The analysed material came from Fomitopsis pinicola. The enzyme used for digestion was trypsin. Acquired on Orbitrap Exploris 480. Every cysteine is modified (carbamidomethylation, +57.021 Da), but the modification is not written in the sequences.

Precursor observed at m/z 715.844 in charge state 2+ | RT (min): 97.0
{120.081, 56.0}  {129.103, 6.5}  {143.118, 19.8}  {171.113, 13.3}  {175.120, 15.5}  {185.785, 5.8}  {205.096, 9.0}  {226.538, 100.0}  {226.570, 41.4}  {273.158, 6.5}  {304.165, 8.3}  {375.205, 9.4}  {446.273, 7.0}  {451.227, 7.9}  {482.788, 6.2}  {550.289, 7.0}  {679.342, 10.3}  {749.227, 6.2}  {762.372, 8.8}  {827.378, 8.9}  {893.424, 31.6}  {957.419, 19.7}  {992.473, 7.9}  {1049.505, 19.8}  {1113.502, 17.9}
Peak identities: y1+ +R = 175.12; y2+ +E = 304.17; y3+ +F = 451.23; y4+ +V = 550.29; y5+ +E = 679.34; y7+ +MM(ox) = 957.42; y9+ +GV = 1113.50; b2+ +GL = 171.11; b4+ +FG = 375.21; y7-CH4SO+ = 893.42; y9-CH4SO+ = 1049.51; a2+ = 143.12; FG internal = 205.10; F immonium = 120.08
Ranked matches: {"GLFGVMM(ox)EVFER": 0.50, "GLFGVM(ox)MEVFER": 0.50}